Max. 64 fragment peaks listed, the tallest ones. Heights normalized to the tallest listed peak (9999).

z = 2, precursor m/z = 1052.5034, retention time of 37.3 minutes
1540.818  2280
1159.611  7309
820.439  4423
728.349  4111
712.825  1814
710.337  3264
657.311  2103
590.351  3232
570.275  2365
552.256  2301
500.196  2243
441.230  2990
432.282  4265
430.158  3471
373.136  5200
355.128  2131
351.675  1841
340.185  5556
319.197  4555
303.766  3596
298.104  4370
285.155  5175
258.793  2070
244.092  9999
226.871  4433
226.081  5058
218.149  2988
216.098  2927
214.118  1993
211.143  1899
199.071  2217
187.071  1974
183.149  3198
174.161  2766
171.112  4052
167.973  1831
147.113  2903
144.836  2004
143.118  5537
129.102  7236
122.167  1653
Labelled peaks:
129.102 → y1-H2O
143.118 → a2
147.113 → y1
171.112 → b2
218.149 → y2
285.155 → b3
319.197 → y3
340.185 → EPL internal
373.136 → NEE internal
430.158 → NEEG internal
432.282 → y4
441.230 → PLET internal
570.275 → PLETE internal
590.351 → y6
657.311 → PLETES internal
820.439 → y8
1159.611 → y11
Candidate peptides:
  AVNEEGESEPLETESAITAK [0.90]
Modified residues: none
Precursor error: +3.2 ppm
Observed mass: 2102.992 Da
Order taken from the database: A1-V2, E4-E9, P10-E12, T13-E14, S15-A16

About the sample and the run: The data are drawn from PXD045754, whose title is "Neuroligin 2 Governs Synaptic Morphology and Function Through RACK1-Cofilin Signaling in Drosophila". The material is from Drosophila melanogaster. Peptides were generated by digestion with trypsin. Data were collected with HCD fragmentation on Q Exactive.